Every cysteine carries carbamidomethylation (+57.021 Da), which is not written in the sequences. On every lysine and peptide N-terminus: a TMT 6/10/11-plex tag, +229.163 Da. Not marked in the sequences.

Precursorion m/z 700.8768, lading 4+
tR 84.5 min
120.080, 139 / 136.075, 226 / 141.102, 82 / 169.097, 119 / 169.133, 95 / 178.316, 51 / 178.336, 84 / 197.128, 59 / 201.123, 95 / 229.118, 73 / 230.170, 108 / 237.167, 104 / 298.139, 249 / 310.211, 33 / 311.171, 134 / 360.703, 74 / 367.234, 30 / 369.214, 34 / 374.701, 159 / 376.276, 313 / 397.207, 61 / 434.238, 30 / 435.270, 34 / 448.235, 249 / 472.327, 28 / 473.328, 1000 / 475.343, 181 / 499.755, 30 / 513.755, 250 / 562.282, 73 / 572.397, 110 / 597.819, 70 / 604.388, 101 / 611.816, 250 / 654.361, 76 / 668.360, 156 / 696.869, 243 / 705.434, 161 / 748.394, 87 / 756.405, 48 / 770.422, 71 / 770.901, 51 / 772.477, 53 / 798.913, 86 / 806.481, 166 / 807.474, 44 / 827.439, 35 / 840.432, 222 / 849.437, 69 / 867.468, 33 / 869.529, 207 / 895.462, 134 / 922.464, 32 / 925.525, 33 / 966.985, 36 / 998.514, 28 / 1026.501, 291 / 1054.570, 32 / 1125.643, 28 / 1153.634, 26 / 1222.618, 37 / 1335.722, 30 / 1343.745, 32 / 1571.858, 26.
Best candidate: LND[-18.0106]GHFMPVLGFGTYAPAEVPK (85%)
Formula: C126[13C]8H200N28[15N]2O33S
Precursor error: -1.5 ppm
Cleavages seen: 14 of 21
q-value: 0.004
Observed mass: 2799.478 Da
Residues the ladder does not order: L1-H5, F12-G13, Y15-A16, A18-E19
Fragment ions:
376.276 y1 +K
473.328 y2 +P
237.167 y2 2+
572.397 y3 +V
772.477 y5 +AE
869.529 y6 +P
435.270 y6 2+
748.394 b5
374.701 b5 2+
895.462 b6 +F
448.235 b6 2+
1026.501 b7 +M
513.755 b7 2+
562.282 b8 2+ +P
1222.618 b9 +V
611.816 b9 2+
668.360 b10 2+ +L
696.869 b11 2+ +G
798.913 b13 2+ +FG
849.437 b14 2+ +T
840.432 b14-H2O 2+
922.464 b15-NH3 2+
867.468 a6
998.514 a7
141.102 internal-AP-CO
169.097 internal-AP
169.133 internal-PV-CO
197.128 internal-PV
201.123 internal-EV-CO
229.118 internal-EV
298.139 internal-PAE
310.211 internal-PVL
367.234 internal-PVLG
397.207 internal-PAEV
120.080 F immonium
136.075 Y immonium
230.170 intact tag

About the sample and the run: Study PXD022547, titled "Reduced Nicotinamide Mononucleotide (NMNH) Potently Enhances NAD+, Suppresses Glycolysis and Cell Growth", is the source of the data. The sample is from Homo sapiens. Conditions of this sample: material: cultured cells. Enzymatic digestion was performed using trypsin. For these measurements the instrument was Orbitrap Fusion Lumos and fragmentation was done by HCD.